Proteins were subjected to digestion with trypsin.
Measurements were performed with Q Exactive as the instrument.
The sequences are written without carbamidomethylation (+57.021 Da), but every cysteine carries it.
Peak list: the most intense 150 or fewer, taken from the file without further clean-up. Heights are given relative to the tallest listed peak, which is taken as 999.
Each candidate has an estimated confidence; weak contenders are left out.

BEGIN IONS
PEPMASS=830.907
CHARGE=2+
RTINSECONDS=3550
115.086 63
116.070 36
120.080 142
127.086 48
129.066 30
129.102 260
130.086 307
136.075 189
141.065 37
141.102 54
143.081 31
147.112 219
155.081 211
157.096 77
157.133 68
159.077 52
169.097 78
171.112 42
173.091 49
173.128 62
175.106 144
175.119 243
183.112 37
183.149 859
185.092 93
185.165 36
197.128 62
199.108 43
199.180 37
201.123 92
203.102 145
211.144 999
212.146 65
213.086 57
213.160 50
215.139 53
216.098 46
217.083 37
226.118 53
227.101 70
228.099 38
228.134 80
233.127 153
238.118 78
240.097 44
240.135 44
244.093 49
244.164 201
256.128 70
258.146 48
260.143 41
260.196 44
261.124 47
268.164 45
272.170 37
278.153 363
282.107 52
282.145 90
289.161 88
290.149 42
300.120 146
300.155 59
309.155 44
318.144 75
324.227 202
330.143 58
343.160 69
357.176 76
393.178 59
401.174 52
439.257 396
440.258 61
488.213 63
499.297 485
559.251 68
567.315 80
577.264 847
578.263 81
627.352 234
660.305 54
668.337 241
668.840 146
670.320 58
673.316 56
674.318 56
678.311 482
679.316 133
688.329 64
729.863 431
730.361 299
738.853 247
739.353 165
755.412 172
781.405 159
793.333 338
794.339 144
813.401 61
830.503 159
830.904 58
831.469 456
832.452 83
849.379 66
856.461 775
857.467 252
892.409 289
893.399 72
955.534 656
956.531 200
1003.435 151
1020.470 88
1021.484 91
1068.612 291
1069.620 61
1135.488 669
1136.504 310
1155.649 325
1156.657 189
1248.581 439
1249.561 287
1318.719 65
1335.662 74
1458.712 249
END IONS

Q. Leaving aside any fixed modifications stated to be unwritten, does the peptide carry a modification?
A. No modification to report.

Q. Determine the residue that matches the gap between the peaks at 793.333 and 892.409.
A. The residue matching the gap of 99.076 is valine (V), residue mass 99.068.

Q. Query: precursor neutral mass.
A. Taking the proton mass 1.00728 off the m/z and then multiplying by 2 gives 1659.799 Da.

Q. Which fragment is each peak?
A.
- y5, 577.264
- y10, 1135.488
- y6, 678.311
- y11, 1248.581
- y13++, 729.863
- internal PLLD, 439.257
- y2, 278.153
- y7, 793.333
- y1-NH3, 130.086
- y13++ iso1, 730.361
- y8, 892.409
- y1-H2O, 129.102
- y13, 1458.712
- y1, 147.112
- internal PLL, 324.227
- y9-NH3, 1003.435
- internal PSD, 300.120
- b2, 203.102
- y7 iso1, 794.339
- a2, 175.106
- y6 iso1, 679.316
- b2-H2O, 185.092
- b3-H2O, 282.145
- y9, 1020.470
- y5 iso1, 578.263
- internal PLLDQ, 567.315
- internal LDQ, 357.176
- internal DQV, 343.160
- y5-H2O, 559.251
- internal PLLD iso1, 440.258
- b3, 300.155
- y3, 393.178
- prec++, 830.904
- y6-H2O, 660.305
- internal PSD-H2O, 282.107
- y2-NH3, 261.124
- y2-H2O, 260.143

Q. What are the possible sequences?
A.
1. TTPLLDQVDTPSDMK (prob. 99%)

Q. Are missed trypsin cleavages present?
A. The peptide contains none.

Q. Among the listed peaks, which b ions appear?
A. b2 and b3.

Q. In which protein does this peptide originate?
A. 1-deoxy-D-xylulose-5-phosphate synthase (PANT1444_LOCUS1843, A0A7S0HD10), residues 50 to 64 (shared; other genes: 1).

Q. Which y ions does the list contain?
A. y1, y2, y3, y5, y6, y7, y8, y9, y10, y11 and y13.